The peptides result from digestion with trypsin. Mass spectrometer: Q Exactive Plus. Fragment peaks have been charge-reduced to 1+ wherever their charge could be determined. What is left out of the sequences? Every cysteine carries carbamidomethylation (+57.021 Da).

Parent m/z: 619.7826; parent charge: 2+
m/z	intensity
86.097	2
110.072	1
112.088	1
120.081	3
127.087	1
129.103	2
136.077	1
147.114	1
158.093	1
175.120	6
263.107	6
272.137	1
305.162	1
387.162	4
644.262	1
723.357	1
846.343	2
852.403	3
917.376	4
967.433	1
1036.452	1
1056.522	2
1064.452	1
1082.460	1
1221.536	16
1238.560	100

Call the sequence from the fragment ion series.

With m/z 619.7826 and charge 2+, the precursor has a neutral mass of 1237.551 Da.

For the y series, read from the C-terminus and start from water plus a proton (19.018):
y1 175.120: +156.102 = R
y? 723.357: +548.237 = residues not identified by this step
y? 852.403: +129.046 = E
y? 967.433: +115.030 = D
y? 1082.460: +115.027 = D
Going from the last y ion to the whole peptide (MH+): 156.10 = R

b ions: N-terminus first, starting mass one proton (1.007):
b2 272.137: +271.130 = a gap (could be D + R, in either order)
b3 387.162: +115.025 = D
b5 644.262: +257.100 = a gap (could be A + W, or C(+57.02) + P, or E + Q, in either order)
b7 846.343: +202.081 = a gap (could be A + M, or T + T, in either order)
b8 917.376: +71.033 = A
b9 1064.452: +147.076 = F
From the final b ion to the full peptide (MH+, water subtracted): 156.10 = R

b 644.262 plus y 723.357 differs from the neutral mass plus two protons by 128.05 = Q

Reading, N- to C-terminus: RDDEQ[202.081]AFR (unresolved stretches are given as masses).

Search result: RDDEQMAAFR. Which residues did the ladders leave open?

202.081: MA, 202.078 by calculation
The whole peptide comes to 1237.551 Da, against 1237.551 measured.

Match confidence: 99%
Peaks accounted for: {"immonium R-NH3": 112.09, "immonium F": 120.08, "y1-NH3": 158.09, "y1": 175.12, "b2": 272.14, "y2-NH3": 305.16, "b3": 387.16, "b5": 644.26, "y6": 723.36, "b7": 846.34, "y7": 852.40, "b8": 917.38, "y8": 967.43, "a9": 1036.45, "b9": 1064.45, "y9": 1082.46, "precursor": 1238.56}